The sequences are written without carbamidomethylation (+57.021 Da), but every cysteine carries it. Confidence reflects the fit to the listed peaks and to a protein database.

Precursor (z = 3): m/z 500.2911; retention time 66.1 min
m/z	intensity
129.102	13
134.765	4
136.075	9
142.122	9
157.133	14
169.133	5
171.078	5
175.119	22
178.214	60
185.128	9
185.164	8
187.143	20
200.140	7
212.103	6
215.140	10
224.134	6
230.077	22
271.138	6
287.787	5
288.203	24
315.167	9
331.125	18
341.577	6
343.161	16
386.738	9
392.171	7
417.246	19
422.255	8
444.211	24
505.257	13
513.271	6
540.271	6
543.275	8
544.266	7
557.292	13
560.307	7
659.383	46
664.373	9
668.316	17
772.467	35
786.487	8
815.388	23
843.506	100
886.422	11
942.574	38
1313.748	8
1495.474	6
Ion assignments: {"175.119": "y1 +R", "288.203": "y2 +I", "417.246": "y3 +E", "659.383": "y4 +K(gg)", "772.467": "y5 +L", "386.738": "y5++", "843.506": "y6 +A", "422.255": "y6++", "942.574": "y7 +V", "215.140": "b2 +LT", "444.211": "b4 +DN", "557.292": "b5 +L", "540.271": "b5-NH3", "187.143": "a2", "157.133": "AL-CO internal", "185.128": "AL internal", "230.077": "DN internal", "331.125": "TDN internal", "343.161": "DNL internal"}
Top hit: LTDNLVALK(gg)EIR
Assignment confidence: secure, 99%
Lower-ranked matches: none close
Formula: C65H115N19O21
Calculated mass: 1497.8515 Da
Share of listed intensity explained: 61%
Precursor neutral mass: 1497.851 Da

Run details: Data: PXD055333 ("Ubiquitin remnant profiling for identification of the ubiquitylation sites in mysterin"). Derived from Homo sapiens. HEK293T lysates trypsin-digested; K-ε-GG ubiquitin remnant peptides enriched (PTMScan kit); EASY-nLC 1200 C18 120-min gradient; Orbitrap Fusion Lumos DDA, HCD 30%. Protein cleavage by trypsin. MS/MS on Orbitrap Fusion Lumos, fragmentation by HCD.